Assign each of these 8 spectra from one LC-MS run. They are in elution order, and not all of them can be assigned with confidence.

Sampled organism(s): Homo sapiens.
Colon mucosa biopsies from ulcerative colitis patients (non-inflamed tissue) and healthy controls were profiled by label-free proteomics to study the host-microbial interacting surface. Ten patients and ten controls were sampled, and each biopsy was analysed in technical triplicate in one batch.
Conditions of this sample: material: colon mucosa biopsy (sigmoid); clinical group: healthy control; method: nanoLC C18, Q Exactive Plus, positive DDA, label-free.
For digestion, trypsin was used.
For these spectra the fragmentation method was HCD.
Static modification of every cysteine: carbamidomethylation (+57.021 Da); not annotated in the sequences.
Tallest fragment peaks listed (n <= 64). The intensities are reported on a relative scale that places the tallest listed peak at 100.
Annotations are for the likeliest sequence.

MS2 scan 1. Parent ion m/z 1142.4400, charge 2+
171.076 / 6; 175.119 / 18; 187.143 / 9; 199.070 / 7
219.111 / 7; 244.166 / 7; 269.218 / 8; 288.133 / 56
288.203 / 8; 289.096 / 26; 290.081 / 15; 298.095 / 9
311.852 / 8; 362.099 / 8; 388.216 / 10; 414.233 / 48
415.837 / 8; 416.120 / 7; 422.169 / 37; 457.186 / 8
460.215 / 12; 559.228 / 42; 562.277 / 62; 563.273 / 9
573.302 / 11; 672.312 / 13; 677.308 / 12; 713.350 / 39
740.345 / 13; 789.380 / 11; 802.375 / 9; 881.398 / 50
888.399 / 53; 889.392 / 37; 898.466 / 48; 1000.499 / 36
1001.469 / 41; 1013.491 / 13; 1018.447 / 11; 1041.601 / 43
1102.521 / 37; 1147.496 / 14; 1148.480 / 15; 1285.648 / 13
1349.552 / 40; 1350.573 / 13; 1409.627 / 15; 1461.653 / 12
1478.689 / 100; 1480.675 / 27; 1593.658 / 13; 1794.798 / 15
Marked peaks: 175.119 -> y1, 288.203 -> y2, 562.277 -> y4, 677.308 -> y5, 881.398 -> y7, 1018.447 -> y8, 1147.496 -> y9, 1349.552 -> y11, 289.096 -> b3, 457.186 -> internal HGFD
Proposed peptides:
1) AGCECLNESDEHGFDNCLR isolated at M+1 (45%)
2) AGCECLN(deam)ESDEHGFDNCLR (40%)
Protein: Thioredoxin-like protein 1 (TXNL1, O43396) | Neutral mass: 2282.865 Da (M+1 peak)

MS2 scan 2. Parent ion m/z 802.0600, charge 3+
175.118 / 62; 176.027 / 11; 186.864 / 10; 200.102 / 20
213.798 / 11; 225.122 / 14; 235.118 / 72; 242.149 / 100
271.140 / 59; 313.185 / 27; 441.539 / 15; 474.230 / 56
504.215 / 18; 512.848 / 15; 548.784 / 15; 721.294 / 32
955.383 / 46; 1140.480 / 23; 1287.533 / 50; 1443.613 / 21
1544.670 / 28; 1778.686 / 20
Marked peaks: 175.118 -> y1, 474.230 -> y4, 721.294 -> y6, 955.383 -> y8, 1140.480 -> y10, 1287.533 -> y11, 1443.613 -> y13, 1544.670 -> y14, 242.149 -> b2, 313.185 -> b3, 225.122 -> b2-NH3, 200.102 -> internal QA, 235.118 -> internal PH, 271.140 -> internal QAA
Proposed peptides:
1) LQAAQLPHTGVFGQSFSCPSDR isolated at M+1 (90%)
Matched intensity: 84% | Protein: Macrosialin (CD68, P34810) | Neutral mass: 2403.158 Da (M+1 peak)

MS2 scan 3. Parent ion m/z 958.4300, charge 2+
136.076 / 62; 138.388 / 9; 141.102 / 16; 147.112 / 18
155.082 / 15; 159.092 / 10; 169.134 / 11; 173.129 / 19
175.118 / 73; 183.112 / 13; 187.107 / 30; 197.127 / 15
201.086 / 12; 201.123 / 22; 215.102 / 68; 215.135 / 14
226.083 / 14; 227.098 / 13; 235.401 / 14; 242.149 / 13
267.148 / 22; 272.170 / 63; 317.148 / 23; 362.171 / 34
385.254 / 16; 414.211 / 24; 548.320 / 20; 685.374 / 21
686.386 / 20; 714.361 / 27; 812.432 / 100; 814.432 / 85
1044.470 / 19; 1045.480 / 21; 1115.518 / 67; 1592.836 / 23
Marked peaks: 175.118 -> y1, 272.170 -> y2, 385.254 -> y3, 548.320 -> y4, 685.374 -> y5, 1044.470 -> y8, 1115.518 -> y9, 215.102 -> b2, 362.171 -> b3, 187.107 -> a2, 201.086 -> internal Q(deam)A, 414.211 -> internal HYI, 136.076 -> Y immonium, 1045.480 -> y8 M+1
Proposed peptides:
1) DVFFYQ(deam)ADDEHYIPR (50%)
2) DVFFYQADDEHYIPR isolated at M+1 (45%)
Neutral mass: 1914.845 Da

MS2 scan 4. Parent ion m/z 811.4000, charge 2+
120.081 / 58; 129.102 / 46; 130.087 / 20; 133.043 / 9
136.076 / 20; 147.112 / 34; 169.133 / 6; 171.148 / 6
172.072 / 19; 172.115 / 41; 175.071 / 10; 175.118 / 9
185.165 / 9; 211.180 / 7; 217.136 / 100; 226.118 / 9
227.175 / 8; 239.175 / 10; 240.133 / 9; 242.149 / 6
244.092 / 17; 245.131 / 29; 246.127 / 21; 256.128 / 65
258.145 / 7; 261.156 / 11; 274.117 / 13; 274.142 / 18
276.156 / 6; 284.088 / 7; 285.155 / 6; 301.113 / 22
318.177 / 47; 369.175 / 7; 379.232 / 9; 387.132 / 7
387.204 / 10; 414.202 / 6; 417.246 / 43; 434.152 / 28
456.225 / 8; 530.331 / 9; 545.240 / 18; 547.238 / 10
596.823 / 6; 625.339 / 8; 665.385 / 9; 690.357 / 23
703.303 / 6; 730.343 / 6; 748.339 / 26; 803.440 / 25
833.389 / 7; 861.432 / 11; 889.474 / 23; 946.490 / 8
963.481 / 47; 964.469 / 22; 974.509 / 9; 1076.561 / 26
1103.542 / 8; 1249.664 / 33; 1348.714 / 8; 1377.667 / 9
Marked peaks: 147.112 -> y1, 261.156 -> y2, 318.177 -> y3, 417.246 -> y4, 530.331 -> y5, 690.357 -> y6, 803.440 -> y7, 963.481 -> y8, 1076.561 -> y9, 245.131 -> b2, 545.240 -> b5, 129.102 -> y1-H2O, 130.087 -> y1-NH3, 217.136 -> a2, 285.155 -> internal LGN, 301.113 -> internal GNE, 387.204 -> internal ICL, 434.152 -> internal CLC, 547.238 -> internal ICLC, 133.043 -> C(cam) immonium
Proposed peptides:
1) MLGNEICLCIVGNK isolated at M+1 (90%)
Matched intensity: 48% | Protein: Ras-related protein Rab-21 (RAB21, Q9UL25) | Neutral mass: 1620.785 Da (M+1 peak)

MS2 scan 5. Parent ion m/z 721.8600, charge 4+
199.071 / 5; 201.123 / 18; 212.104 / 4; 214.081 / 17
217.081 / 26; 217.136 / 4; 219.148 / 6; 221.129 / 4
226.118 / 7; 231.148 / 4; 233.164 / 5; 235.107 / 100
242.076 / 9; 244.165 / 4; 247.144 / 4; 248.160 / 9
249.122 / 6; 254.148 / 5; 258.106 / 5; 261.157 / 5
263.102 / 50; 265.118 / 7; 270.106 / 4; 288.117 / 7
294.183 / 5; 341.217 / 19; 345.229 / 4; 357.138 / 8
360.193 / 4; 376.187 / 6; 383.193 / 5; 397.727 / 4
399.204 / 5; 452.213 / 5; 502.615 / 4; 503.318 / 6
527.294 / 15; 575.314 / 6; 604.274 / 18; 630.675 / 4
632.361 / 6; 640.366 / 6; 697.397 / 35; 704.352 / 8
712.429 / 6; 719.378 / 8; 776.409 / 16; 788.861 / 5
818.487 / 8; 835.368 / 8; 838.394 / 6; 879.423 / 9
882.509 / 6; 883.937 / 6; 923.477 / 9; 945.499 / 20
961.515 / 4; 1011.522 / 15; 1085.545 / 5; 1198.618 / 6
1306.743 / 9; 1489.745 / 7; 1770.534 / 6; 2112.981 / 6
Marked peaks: 248.160 -> y2, 503.318 -> y5, 632.361 -> y6, 882.509 -> y8, 1306.743 -> y12, 1011.522 -> y18++, 263.102 -> b2, 376.187 -> b3, 235.107 -> a2, 270.106 -> internal SEA-H2O, 288.117 -> internal SEA
Proposed peptides:
1) DFLSEASIMGQFDHPN(deam)VIHLEGVVTK (70%)
2) DFLSEASIMGQFDHPNVIHLEGVVTK isolated at M+1 (15%)
3) DFLSEASIMGQ(deam)FDHPNVIHLEGVVTK (5%)
Protein: Ephrin type-B receptor 2 (EPHB2, P29323) | Neutral mass: 2883.411 Da

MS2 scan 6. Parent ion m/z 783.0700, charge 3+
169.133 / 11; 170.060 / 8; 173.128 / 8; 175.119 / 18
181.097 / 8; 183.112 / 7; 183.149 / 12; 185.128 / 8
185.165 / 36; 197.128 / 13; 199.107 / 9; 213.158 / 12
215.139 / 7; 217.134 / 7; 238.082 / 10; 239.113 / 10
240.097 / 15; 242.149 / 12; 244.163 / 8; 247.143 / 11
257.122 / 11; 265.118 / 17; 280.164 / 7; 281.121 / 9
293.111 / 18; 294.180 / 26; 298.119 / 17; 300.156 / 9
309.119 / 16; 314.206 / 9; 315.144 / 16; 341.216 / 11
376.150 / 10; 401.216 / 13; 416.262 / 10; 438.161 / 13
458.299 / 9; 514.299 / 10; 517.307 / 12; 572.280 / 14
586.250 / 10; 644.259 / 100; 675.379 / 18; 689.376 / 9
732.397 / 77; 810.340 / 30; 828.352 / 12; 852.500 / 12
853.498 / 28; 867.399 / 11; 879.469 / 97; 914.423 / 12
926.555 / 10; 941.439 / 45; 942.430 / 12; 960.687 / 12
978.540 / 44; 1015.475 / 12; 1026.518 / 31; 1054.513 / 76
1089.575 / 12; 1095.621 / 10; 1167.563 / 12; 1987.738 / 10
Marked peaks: 175.119 -> y1, 416.262 -> y4, 517.307 -> y5, 675.379 -> y7, 732.397 -> y8, 879.469 -> y9, 978.540 -> y10, 265.118 -> b4++, 644.259 -> b5, 828.352 -> b7, 941.439 -> b8, 1054.513 -> b9, 1089.575 -> y11-NH3, 810.340 -> b7-H2O, 1026.518 -> a9, 185.128 -> internal LA, 242.149 -> internal GLA, 247.143 -> internal VF, 314.206 -> internal SLL, 315.144 -> internal WQ
Proposed peptides:
1) NREEDPSLLWQVFGSATGLAR isolated at M+1 (90%)
Matched intensity: 55% | Protein: Voltage-dependent calcium channel subunit alpha-2/delta-1 (CACNA2D1, P54289) | Neutral mass: 2346.188 Da (M+1 peak)

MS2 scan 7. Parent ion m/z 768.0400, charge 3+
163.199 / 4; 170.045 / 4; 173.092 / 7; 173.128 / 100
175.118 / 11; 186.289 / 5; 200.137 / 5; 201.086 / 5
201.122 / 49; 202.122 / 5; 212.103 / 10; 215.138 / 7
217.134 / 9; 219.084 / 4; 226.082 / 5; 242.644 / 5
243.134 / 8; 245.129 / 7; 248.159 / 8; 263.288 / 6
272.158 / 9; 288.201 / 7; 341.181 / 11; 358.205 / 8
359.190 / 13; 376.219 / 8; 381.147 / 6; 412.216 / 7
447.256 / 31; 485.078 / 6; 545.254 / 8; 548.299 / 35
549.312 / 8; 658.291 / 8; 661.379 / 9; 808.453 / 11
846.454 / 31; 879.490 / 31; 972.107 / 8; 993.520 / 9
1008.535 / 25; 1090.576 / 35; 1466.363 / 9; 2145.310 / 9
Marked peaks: 248.159 -> y2, 376.219 -> y3, 447.256 -> y4, 548.299 -> y5, 661.379 -> y6, 808.453 -> y7, 879.490 -> y8, 1008.535 -> y9, 201.122 -> b2, 272.158 -> b3, 359.190 -> b4, 545.254 -> b6, 358.205 -> y3-H2O, 341.181 -> b4-H2O, 412.216 -> b5-H2O, 658.291 -> b7-H2O, 173.128 -> a2, 173.092 -> internal TA, 201.086 -> internal EA, 215.138 -> internal LT, 243.134 -> internal LE
Proposed peptides:
1) SIASADMDFNQLEAFLTAQTK isolated at M+1 (85%)
2) other (15%)
Matched intensity: 66% | Protein: COMM domain-containing protein 1 (COMMD1, Q8N668) | Neutral mass: 2301.098 Da (M+1 peak)

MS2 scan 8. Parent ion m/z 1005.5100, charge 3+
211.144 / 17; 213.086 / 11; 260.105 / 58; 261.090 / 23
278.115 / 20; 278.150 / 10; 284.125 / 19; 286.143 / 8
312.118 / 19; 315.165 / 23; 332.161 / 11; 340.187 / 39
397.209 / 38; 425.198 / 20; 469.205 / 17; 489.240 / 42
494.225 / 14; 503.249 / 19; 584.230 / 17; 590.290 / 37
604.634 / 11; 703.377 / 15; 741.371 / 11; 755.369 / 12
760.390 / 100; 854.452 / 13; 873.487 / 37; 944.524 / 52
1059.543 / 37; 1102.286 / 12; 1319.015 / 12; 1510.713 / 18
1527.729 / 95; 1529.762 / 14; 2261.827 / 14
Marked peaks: 489.240 -> y4, 590.290 -> y5, 703.377 -> y6, 760.390 -> y7, 873.487 -> y8, 944.524 -> y9, 1059.543 -> y10, 1527.729 -> y15, 315.165 -> b3, 1510.713 -> y15-NH3, 755.369 -> y15-H2O++, 397.209 -> b4-NH3, 741.371 -> b8-NH3, 854.452 -> b9-NH3, 211.144 -> internal IP, 284.125 -> internal PGE, 340.187 -> internal PLE, 469.205 -> internal PGENA, 503.249 -> internal PLEY, 584.230 -> internal PGENAD
Proposed peptides:
1) SNLVGMGVIPLEYLPGENADALGLTGQER isolated at M+1 (50%)
2) SN(deam)LVGMGVIPLEYLPGENADALGLTGQER (35%)
Protein: Cytoplasmic aconitate hydratase (ACO1, P21399) | Neutral mass: 3013.508 Da (M+1 peak)